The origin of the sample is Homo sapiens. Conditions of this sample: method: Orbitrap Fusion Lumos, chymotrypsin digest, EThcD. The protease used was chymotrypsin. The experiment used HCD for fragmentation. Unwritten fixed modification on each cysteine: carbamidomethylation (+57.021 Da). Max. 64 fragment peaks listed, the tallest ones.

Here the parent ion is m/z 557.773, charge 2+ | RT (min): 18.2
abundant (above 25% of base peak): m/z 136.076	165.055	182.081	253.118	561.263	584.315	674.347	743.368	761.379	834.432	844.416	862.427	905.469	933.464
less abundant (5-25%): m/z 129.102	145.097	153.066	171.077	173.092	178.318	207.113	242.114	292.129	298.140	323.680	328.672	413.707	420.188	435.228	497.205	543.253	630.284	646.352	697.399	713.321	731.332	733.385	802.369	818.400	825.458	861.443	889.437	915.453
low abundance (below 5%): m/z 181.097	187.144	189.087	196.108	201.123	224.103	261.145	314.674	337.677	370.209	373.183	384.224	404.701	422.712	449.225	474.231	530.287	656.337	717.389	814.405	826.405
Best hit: TRDTSISTAY
Reliability: near certain
Formula: C46H75N13O19 | Monoisotopic mass: 1113.5302 Da | Bonds covered: 7 of 9 | Taxon: Homo sapiens | Precursor neutral mass: 1113.531 Da | Residues the ladder does not order: T1-D3
Fragment ions: Imm-Y at 136.076 | int(TA-CO) at 145.097 | int(TS-H2O) at 171.077 | int(TA) at 173.092 | y1 at 182.081 | int(TS) at 189.087 | int(SI) at 201.123 | y2 at 253.118 | b6-H2O^2 at 328.672 | b6^2 at 337.677 | b3 at 373.183 | b8-H2O^2 at 422.712 | b4 at 474.231 | b5-H2O at 543.253 | b5 at 561.263 | a6 at 646.352 | b6-H2O at 656.337 | b6 at 674.347 | a7 at 733.385 | b7-H2O at 743.368 | b7 at 761.379 | a8 at 834.432 | b8-H2O at 844.416 | b8 at 862.427 | a9 at 905.469 | b9-H2O at 915.453 | b9 at 933.464